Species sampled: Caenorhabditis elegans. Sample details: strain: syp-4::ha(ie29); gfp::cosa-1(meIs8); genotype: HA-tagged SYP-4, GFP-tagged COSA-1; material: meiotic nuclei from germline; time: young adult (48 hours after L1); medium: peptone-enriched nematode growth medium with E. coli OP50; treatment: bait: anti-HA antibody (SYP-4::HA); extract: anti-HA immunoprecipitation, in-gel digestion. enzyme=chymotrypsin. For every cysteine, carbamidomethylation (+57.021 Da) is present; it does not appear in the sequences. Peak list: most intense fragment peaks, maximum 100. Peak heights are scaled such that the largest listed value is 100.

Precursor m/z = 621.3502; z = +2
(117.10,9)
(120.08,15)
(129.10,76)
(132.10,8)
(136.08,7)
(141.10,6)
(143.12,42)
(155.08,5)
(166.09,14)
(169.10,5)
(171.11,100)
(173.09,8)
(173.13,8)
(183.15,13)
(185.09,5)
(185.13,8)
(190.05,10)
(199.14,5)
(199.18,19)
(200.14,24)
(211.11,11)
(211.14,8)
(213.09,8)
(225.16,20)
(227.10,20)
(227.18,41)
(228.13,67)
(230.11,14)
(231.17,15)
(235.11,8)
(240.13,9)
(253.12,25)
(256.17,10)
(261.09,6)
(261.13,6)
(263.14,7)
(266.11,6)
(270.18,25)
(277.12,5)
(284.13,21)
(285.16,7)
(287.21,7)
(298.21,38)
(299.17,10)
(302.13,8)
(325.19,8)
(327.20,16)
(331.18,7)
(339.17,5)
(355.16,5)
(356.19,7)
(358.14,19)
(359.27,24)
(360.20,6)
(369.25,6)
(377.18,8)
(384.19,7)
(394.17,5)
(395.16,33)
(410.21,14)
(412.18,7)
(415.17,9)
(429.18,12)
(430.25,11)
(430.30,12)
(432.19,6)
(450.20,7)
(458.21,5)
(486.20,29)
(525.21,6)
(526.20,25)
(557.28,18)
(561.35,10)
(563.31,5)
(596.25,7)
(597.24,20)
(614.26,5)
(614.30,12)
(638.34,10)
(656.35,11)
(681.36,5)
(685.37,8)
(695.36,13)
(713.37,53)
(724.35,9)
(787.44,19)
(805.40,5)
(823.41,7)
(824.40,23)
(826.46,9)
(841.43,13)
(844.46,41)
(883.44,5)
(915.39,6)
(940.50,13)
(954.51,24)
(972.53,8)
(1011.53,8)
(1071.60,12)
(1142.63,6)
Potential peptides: {"VAVQGPEMAKVL": "99%"}
Modified residues: none
Elemental formula: C55H96N14O16S
Monoisotopic mass: 1240.6849 Da
Mass error: +0.7 ppm
Bond coverage: 10 of 11
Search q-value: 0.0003
Protein match: Aminomethyltransferase (gcst-1, Q22968)
Location: 174-185
Species: Caenorhabditis elegans
Residues the ladder does not order: P6-E7
Peak assignments: 132.10 -> y(1), 143.12 -> a(2), 171.11 -> b(2), 231.17 -> y(2), 266.11 -> GPE-H2O internal, 270.18 -> b(3), 284.13 -> GPE internal, 285.16 -> VQG internal, 299.17 -> AVQ internal, 331.18 -> MAK internal, 356.19 -> AVQG internal, 358.14 -> PEM internal, 359.27 -> y(3), 412.18 -> QGPE internal, 415.17 -> GPEM internal, 429.18 -> PEMA internal, 430.25 -> MAKV internal, 430.30 -> y(4), 557.28 -> PEMAK internal, 561.35 -> y(5), 563.31 -> y(11)-NH3²⁺, 656.35 -> PEMAKV internal, 681.36 -> b(7), 787.44 -> y(7), 826.46 -> y(8)-H2O, 844.46 -> y(8), 883.44 -> b(9), 954.51 -> y(9)-H2O, 972.53 -> y(9), 1011.53 -> b(10), 1071.60 -> y(10), 1142.63 -> y(11)